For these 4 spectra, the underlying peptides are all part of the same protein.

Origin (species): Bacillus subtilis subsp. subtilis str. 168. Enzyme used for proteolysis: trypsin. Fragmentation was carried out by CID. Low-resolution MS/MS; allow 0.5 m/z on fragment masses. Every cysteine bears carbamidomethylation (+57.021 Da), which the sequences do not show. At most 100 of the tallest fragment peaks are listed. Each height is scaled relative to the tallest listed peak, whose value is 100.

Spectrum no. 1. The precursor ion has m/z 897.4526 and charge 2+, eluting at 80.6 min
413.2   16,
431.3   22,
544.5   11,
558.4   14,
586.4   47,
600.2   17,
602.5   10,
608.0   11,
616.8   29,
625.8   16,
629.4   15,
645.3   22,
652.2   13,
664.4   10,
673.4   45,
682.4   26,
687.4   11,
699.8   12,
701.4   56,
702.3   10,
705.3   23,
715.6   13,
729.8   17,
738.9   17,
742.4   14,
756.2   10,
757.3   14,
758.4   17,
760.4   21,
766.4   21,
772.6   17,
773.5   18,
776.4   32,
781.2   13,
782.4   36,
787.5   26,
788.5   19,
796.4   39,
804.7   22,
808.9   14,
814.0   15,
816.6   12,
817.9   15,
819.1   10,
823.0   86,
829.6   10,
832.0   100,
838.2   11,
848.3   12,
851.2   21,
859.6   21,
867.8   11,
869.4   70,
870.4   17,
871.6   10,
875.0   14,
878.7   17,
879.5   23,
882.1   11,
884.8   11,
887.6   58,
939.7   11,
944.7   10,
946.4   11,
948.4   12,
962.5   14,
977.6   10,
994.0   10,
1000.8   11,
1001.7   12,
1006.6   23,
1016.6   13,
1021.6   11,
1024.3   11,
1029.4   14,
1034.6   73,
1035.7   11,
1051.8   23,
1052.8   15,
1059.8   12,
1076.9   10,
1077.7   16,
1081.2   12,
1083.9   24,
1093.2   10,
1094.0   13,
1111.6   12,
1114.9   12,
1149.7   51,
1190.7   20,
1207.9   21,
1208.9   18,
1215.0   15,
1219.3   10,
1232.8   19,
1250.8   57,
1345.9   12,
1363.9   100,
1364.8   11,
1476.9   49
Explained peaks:
| m/z | ion |
|---|---|
| 431.3 | y4 |
| 544.5 | y5 |
| 645.3 | y6 |
| 760.4 | y7 |
| 1006.6 | y9 |
| 804.7 | y15(2+) |
| 586.4 | b6 |
| 701.4 | b7 |
| 887.6 | b9 |
| 1034.6 | b10 |
| 1149.7 | b11 |
| 1250.8 | b12 |
| 1363.9 | b13 |
| 1476.9 | b14 |
| 832.0 | b16(2+) |
| 869.4 | b9-H2O |
| 1016.6 | b10-H2O |
| 558.4 | a6 |
| 673.4 | a7 or b13-H2O(2+) |
| 702.3 | b7+i |
| 870.4 | b9-H2O+i |
| 1035.7 | b10+i |
| 1364.8 | b13+i |
Sequence: DATKAVDSVFDTILDAL 99%

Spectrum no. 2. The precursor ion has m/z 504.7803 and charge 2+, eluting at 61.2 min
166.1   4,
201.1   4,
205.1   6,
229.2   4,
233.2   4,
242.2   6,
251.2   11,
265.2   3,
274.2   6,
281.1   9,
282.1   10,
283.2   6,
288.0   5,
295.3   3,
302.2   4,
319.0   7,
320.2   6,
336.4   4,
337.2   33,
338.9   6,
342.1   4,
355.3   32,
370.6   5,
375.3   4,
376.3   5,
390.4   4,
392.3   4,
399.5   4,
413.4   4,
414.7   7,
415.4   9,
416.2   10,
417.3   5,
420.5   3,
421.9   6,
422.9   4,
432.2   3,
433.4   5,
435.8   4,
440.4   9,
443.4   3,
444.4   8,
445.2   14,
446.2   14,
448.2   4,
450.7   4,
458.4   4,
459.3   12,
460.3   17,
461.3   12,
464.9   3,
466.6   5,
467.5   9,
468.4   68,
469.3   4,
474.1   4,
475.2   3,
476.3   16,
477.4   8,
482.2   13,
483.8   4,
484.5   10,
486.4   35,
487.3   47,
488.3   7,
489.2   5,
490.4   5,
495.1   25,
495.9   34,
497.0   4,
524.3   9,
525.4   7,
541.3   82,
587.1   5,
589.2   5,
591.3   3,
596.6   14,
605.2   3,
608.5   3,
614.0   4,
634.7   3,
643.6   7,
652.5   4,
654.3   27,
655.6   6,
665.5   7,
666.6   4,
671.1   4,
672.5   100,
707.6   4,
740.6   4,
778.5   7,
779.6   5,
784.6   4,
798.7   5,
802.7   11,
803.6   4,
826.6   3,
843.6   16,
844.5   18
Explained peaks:
| m/z | ion |
|---|---|
| 166.1 | y1 |
| 337.2 | y3 |
| 541.3 | y5 |
| 654.3 | y6 |
| 242.2 | b2 |
| 355.3 | b3 |
| 468.4 | b4 |
| 672.5 | b6 |
| 843.6 | b8 |
| 524.3 | y5-NH3 |
| 440.4 | a4 |
| 495.9 | precursor-H2O(2+) |
| 469.3 | b4+i |
Sequence: IQLIGFGNF 99%

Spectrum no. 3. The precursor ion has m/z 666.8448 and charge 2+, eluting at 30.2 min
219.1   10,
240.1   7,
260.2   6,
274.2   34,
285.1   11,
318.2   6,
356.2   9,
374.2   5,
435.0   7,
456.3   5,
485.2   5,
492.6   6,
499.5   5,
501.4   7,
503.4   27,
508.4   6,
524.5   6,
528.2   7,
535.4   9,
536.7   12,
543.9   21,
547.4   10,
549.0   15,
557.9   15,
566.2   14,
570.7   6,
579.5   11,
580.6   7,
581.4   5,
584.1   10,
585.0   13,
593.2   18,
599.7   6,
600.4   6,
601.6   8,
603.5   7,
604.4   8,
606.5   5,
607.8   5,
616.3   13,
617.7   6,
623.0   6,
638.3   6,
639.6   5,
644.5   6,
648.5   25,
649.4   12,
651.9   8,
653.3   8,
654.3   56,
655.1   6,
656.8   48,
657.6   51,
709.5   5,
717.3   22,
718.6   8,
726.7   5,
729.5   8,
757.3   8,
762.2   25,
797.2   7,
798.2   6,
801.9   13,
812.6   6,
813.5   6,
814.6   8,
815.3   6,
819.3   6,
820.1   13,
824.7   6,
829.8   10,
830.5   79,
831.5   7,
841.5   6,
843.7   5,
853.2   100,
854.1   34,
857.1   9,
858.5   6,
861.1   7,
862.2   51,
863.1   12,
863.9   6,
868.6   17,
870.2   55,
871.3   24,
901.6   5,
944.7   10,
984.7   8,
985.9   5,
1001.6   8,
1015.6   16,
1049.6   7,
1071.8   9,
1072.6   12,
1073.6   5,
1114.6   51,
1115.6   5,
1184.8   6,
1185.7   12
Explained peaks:
| m/z | ion |
|---|---|
| 219.1 | y2 |
| 318.2 | y3 |
| 503.4 | y5 |
| 616.3 | y6 |
| 729.5 | y7 |
| 858.5 | y8 |
| 601.6 | y11(2+) |
| 374.2 | b3 |
| 604.4 | b5 |
| 717.3 | b6 |
| 830.5 | b7 |
| 1015.6 | b9 |
| 1114.6 | b10 |
| 557.9 | b10(2+) |
| 1185.7 | b11 |
| 485.2 | y5-H2O |
| 841.5 | y8-NH3 |
| 1184.8 | y11-NH3 |
| 356.2 | b3-H2O |
| 812.6 | b7-H2O |
| 813.5 | b7-NH3 |
| 657.6 | precursor-H2O(2+) |
| 831.5 | b7+i |
| 1115.6 | b10+i |
Sequence: MNKTELINAVAE 99%

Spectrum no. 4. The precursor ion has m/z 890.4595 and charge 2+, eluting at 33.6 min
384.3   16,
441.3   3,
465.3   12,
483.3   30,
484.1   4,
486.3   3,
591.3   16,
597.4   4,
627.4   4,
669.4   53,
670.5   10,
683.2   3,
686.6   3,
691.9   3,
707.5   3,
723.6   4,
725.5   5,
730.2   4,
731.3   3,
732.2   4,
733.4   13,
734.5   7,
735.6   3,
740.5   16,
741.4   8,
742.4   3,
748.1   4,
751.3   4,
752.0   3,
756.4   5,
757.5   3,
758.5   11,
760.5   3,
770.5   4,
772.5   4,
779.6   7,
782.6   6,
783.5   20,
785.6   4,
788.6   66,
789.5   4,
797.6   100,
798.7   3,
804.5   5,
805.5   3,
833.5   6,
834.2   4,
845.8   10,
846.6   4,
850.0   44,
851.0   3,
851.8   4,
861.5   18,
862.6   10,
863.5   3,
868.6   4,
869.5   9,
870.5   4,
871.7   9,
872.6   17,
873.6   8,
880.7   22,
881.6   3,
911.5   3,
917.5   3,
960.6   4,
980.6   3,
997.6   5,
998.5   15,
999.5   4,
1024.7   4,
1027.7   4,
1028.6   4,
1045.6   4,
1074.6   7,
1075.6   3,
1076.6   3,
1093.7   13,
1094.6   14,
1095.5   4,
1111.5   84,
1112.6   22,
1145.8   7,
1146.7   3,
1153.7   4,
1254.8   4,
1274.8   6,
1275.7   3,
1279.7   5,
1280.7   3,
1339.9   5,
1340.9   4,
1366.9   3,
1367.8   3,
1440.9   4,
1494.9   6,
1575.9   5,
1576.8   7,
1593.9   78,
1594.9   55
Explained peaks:
| m/z | ion |
|---|---|
| 669.4 | y7 |
| 782.6 | y8 |
| 911.5 | y9 |
| 1024.7 | y10 |
| 1153.7 | y11 |
| 1339.9 | y13 |
| 1440.9 | y14 |
| 441.3 | b4 |
| 627.4 | b6 |
| 756.4 | b7 |
| 869.5 | b8 |
| 998.5 | b9 |
| 1111.5 | b10 |
| 1279.7 | b12 |
| 1366.9 | b13 |
| 1494.9 | b14 |
| 1593.9 | b15 |
| 797.6 | b15(2+) |
| 483.3 | y5-H2O |
| 980.6 | b9-H2O |
| 1093.7 | b10-H2O |
| 1094.6 | b10-NH3 |
| 1575.9 | b15-H2O |
| 1576.8 | b15-NH3 |
| 788.6 | b15-H2O(2+) |
| 484.1 | y5-H2O+i |
| 670.5 | y7+i |
| 757.5 | b7+i |
| 870.5 | b8+i |
| 999.5 | b9+i |
| 1095.5 | b10-NH3+i |
| 1112.6 | b10+i |
| 1280.7 | b12+i |
| 1340.9 | y13+i |
| 1367.8 | b13+i |
| 1594.9 | b15+i |
Sequence: NPQTGEEIEIPASKVPA 99%

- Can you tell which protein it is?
  DNA-binding protein HU 1 (hbs, P08821).

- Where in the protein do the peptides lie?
  MNKTELINAVAE (1-12), DATKAVDSVFDTILDAL (20-36), IQLIGFGNF (42-50), NPQTGEEIEIPASKVPA (62-78).

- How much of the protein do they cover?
  60% coverage, from 55 of 92 residues.